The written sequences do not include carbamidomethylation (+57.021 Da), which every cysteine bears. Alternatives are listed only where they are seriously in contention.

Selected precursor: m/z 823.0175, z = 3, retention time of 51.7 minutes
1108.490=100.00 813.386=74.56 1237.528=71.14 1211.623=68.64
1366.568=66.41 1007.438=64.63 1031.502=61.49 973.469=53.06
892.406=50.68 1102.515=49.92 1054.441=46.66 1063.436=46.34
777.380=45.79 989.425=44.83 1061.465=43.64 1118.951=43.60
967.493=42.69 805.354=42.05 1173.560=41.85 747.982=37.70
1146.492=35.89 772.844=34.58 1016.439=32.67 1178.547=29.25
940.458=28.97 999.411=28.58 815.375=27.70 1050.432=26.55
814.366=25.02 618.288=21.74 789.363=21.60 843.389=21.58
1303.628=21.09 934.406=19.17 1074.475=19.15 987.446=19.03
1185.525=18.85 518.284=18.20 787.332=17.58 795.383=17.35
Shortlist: {"VNQEEEEDKEETDDMQLEEK": "very high"}
PTMs: none
Elemental formula: C98H155N25O47S
Explained intensity: 42%
Bonds covered: 10 of 19
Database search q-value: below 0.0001
From protein: Putative splicing factor 3b, subunit 3 (BN1205_024620, B9PGZ9)
Precursor neutral mass: 2466.031 Da
Peak assignments: y4 518.284, y6 777.380, y7 892.406, y8 1007.438, y9 1108.490, y10 1237.528, y11 1366.568, y13++ 805.354, y15++ 934.406, y17++ 1063.436, y8-H2O 989.425, y17-H2O++ 1054.441, y18-NH3++ 1118.951

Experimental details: Organisms in this study: Homo sapiens and Toxoplasma gondii RH. Sample conditions: strain: RH AP2XII-1 mAID / AP2XI-2 mAID; material: infected human foreskin fibroblast cells; genotype: AP2XII-1 and AP2XI-2 conditional double knockdown (auxin-inducible degron); treatment: indole-3-acetic acid (AP2 depletion); time: 48 h; medium: DMEM with 10% fetal bovine serum. The protease used was trypsin. MS/MS acquired on Q Exactive HF.